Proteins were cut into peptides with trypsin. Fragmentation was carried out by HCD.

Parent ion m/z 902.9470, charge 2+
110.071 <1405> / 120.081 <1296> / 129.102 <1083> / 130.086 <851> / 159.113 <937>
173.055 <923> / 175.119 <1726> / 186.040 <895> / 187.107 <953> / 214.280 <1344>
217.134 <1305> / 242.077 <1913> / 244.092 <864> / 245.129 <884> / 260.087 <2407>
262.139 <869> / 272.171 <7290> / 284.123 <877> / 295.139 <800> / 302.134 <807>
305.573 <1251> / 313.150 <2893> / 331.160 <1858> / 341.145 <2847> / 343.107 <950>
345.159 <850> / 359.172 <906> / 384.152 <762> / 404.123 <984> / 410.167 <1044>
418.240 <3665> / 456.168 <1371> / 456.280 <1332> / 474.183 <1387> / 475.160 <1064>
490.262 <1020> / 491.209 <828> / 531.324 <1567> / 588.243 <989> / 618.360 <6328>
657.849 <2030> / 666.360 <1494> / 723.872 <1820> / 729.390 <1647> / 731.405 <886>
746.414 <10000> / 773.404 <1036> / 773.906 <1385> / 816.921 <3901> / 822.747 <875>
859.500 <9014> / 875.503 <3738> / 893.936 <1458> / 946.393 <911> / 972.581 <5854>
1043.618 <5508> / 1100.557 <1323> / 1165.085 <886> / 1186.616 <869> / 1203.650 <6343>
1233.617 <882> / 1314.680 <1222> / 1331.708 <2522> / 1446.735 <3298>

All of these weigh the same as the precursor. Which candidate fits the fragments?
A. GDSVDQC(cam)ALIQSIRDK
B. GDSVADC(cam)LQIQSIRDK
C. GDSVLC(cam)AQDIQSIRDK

A = GDSVDQC(cam)ALIQSIRDK. The b and y ions that match come to 19 for A, 13 for B and 13 for C.

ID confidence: 99%
Peaks accounted for:
m/z 129.102: y1-H2O
m/z 130.086: y1-NH3
m/z 159.113: internal-SV-CO
m/z 173.055: b2
m/z 187.107: internal-SV
m/z 242.077: b3-H2O
m/z 244.092: internal-DQ
m/z 260.087: b3
m/z 262.139: y2
m/z 284.123: internal-DSV-H2O
m/z 302.134: internal-DSV
m/z 341.145: b4-H2O
m/z 345.159: internal-C(cam)AL
m/z 404.123: internal-DQC(cam)
m/z 418.240: y3
m/z 456.168: b5-H2O
m/z 474.183: b5
m/z 475.160: internal-DQC(cam)A
m/z 531.324: y4
m/z 618.360: y5
m/z 657.849: y11-NH3^2
m/z 666.360: y11^2
m/z 723.872: y12^2
m/z 729.390: y6-NH3
m/z 746.414: y6
m/z 773.404: y13^2
m/z 773.906: y13^2 M+1
m/z 816.921: y14^2
m/z 859.500: y7
m/z 893.936: p-H2O^2
m/z 946.393: b9
m/z 972.581: y8
m/z 1043.618: y9
m/z 1186.616: y10-NH3
m/z 1203.650: y10
m/z 1314.680: y11-NH3
m/z 1331.708: y11
m/z 1446.735: y12